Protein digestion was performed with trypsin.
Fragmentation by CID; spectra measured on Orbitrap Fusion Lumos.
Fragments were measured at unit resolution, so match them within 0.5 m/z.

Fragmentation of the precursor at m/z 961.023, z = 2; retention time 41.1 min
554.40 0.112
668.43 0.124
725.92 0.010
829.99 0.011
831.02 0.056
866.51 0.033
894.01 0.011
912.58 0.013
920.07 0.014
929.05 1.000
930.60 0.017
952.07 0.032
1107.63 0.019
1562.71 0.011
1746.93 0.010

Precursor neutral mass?
It is 1920.031 Da, since (m/z − 1.00728) × 2 gives that value.

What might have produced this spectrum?
(+42.01)-M(+15.99)APLDLDK(+229.16)YVEIAR (99%)

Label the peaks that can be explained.
554.40 = y7²⁺ | 668.43 = y9²⁺ | 831.02 = y12²⁺ | 866.51 = y13²⁺ | 952.07 = parent-H2O²⁺ | 1562.71 = b11 | 1746.93 = b13